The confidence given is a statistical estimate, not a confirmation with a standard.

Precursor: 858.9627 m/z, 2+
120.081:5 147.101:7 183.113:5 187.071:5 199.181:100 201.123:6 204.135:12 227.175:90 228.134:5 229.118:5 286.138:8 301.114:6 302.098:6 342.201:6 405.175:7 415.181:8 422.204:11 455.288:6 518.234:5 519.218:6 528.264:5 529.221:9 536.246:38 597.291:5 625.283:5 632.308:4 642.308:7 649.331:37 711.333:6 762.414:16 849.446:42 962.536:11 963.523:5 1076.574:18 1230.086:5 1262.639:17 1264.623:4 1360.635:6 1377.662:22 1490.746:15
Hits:
  ILLDGENLSIINW[Dioxidation]GK (90%)
PTMs: dioxidation on W13
Chemical formula: C77H125N19O25
Explained intensity: 89%
Cleavages seen: 11 of 14
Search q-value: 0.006
Neutral mass: 1715.911 Da
Order taken from the database: G5-E6, G14-K15
Assigned peaks:
| m/z | ion |
|---|---|
| 183.113 | int LS-H2O |
| 187.071 | int GE |
| 199.181 | a2 |
| 201.123 | int LS |
| 204.135 | y2 |
| 227.175 | b2 |
| 228.134 | int NL |
| 229.118 | int LD |
| 286.138 | int LDG |
| 301.114 | int GEN |
| 302.098 | int DGE |
| 342.201 | int LLD |
| 405.175 | y3-NH3 |
| 415.181 | int LDGE |
| 422.204 | y3 |
| 455.288 | b4 |
| 518.234 | y4-H2O |
| 519.218 | y4-NH3 |
| 536.246 | y4 |
| 632.308 | y5-NH3 |
| 649.331 | y5 |
| 762.414 | y6 |
| 849.446 | y7 |
| 962.536 | y8 |
| 1076.574 | y9 |
| 1262.639 | y11 |
| 1360.635 | y12-NH3 |
| 1377.662 | y12 |
| 1490.746 | y13 |

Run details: The proteins had been digested by trypsin. Setup: Q Exactive HF, HCD.